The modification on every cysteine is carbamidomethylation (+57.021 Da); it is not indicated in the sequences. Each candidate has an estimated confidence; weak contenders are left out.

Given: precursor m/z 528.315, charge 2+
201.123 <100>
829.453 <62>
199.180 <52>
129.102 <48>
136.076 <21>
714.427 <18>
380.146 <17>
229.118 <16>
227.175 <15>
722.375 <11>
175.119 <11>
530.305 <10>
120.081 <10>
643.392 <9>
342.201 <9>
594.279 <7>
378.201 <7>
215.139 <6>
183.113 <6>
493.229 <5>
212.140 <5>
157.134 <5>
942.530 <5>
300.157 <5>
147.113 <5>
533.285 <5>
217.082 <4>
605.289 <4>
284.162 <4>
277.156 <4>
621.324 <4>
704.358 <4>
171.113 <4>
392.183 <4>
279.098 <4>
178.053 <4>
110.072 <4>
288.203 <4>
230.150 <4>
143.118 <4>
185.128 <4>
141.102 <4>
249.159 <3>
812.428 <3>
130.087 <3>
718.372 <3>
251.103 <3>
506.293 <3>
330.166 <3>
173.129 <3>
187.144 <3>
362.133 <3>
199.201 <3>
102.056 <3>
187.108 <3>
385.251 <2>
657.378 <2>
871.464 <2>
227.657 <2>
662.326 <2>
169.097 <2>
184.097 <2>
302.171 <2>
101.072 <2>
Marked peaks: 175.119 is y1 | 288.203 is y2 | 530.305 is y4 | 643.392 is y5 | 714.427 is y6 | 829.453 is y7 | 942.530 is y8 | 227.175 is b2 | 342.201 is b3 | 812.428 is y7-NH3 | 199.180 is a2 | 300.157 is internal IDA | 101.072 is imm. Q
Plausible peptides:
1. LIDAINQLR, 99%
Molecular formula: C46H82N14O14 | Explained intensity: 35% | Order taken from the database: N6-Q7

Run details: Peptides were produced with trypsin as the protease. Recorded on Q Exactive.